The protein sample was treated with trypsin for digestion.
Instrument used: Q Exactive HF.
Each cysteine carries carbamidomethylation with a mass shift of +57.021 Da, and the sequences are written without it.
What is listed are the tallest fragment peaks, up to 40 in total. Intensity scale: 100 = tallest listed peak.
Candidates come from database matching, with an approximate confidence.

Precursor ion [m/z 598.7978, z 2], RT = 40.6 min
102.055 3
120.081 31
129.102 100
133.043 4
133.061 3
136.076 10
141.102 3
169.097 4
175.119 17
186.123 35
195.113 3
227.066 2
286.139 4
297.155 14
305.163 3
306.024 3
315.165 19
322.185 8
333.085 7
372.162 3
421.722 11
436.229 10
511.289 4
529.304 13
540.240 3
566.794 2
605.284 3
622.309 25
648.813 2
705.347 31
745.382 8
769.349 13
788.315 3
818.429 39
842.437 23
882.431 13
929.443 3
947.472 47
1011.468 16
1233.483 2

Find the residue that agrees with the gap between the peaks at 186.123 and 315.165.
gap=129.042; residue=glutamate (E); residue mass=129.043

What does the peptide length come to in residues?
Length: 9 residues.

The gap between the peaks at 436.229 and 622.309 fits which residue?
The gap amounts to 186.080; the matching residue is tryptophan (W) at residue mass 186.079.

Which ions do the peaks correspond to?
y1 at 175.119, y2 at 322.185, y3 at 436.229, y4 at 622.309, y5 at 769.349, y6 at 882.431, y7 at 1011.468, b2 at 186.123, b3 at 315.165, y2-NH3 at 305.163, y4-NH3 at 605.284, y5-CH4SO at 705.347, y6-CH4SO at 818.429, y7-CH4SO at 947.472, b2-NH3 at 169.097, b3-H2O at 297.155, b5-CH4SO at 511.289, precursor-CH4SO(2+) at 566.794, immonium E at 102.055, immonium F at 120.081

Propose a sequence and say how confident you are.
GKELM(ox)WNFR [99%]

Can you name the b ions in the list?
b2 and b3.

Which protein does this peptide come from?
Acyl-coenzyme A synthetase ACSM2A, mitochondrial (ACSM2A, Q08AH3), residues 76 to 84 (other genes whose proteins hold it: 1).